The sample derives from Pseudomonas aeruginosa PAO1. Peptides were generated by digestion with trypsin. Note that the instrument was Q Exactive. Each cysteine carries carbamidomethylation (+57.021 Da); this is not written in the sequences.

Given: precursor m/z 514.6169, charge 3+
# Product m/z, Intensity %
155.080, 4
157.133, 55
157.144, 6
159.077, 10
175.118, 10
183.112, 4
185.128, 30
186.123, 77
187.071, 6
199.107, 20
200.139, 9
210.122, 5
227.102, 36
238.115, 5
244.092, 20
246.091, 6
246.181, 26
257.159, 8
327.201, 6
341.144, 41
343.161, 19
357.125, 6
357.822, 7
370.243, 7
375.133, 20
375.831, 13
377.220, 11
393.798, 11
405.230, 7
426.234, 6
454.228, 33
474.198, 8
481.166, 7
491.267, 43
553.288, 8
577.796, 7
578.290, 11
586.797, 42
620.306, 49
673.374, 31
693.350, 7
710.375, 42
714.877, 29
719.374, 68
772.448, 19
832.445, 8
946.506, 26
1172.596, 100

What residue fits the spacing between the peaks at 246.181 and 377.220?
The spacing comes out at 131.039. That corresponds to methionine (M), residue mass 131.040.

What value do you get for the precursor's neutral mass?
1540.829 Da, found by subtracting 1.00728 from the m/z and multiplying the difference by 3.

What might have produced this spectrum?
{"IAGKPENIVENMVK": "99%"}

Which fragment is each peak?
157.13 = a_2 | 185.13 = b_2 | 186.12 = GK internal | 199.11 = PE-CO internal | 227.10 = PE internal | 244.09 = EN internal | 246.09 = NM internal | 246.18 = y_2 | 257.16 = AGK internal | 327.20 = NIV internal | 341.14 = PEN internal | 343.16 = VEN internal | 357.13 = ENM-H2O internal | 370.24 = b_4 | 375.13 = ENM internal | 377.22 = y_3 | 454.23 = PENI internal | 474.20 = VENM internal | 491.27 = y_4 | 577.80 = y_10-H2O^2+ | 578.29 = y_10-NH3^2+ | 586.80 = y_10^2+ | 620.31 = y_5 | 693.35 = b_7-NH3 | 710.38 = b_7 | 714.88 = y_13^2+ | 719.37 = y_6 | 832.45 = y_7 | 946.51 = y_8 | 1172.60 = y_10

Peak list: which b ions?
b2, b4 and b7.

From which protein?
Elongation factor Ts (tsf, O82851), residues 208 to 221.

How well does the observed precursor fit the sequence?
The m/z should be 514.6167 in theory, so the error is +0.4 ppm.

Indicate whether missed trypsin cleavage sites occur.
There are none.